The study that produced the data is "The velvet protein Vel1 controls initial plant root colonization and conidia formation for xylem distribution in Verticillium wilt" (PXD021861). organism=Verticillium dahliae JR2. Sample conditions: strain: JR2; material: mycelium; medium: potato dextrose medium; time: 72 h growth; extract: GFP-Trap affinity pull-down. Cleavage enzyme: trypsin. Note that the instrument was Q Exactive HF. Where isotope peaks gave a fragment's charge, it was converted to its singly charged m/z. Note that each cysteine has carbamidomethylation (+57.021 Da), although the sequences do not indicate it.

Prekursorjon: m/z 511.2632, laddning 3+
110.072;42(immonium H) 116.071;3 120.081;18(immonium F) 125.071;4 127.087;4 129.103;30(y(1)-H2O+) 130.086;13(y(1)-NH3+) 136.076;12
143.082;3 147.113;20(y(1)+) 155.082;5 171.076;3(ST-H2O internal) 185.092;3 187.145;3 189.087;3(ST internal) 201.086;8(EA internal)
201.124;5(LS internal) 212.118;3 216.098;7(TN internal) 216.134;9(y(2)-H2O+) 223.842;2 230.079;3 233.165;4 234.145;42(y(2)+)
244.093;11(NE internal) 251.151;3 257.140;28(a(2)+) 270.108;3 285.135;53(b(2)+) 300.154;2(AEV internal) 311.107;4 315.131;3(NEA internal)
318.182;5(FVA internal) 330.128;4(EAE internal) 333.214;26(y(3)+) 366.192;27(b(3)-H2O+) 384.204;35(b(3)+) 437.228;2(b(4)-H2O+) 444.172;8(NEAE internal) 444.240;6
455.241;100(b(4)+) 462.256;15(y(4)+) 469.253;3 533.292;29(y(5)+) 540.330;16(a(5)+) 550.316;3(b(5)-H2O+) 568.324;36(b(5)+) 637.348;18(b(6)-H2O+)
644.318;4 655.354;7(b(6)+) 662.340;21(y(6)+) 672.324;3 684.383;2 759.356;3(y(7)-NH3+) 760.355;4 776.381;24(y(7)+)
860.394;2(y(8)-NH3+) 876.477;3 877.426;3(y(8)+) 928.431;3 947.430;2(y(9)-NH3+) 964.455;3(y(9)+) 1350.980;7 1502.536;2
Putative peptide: HFVALSTNEAEVSK
Probability correct: 0.99
PTMs: none
Elemental formula: C67H106N18O23
Monoisotopic mass: 1530.7678 Da
Cleavages seen: 12 of 13
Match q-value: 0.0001
Neutral mass: 1530.768 Da
Residues whose order the peaks leave open: H1-F2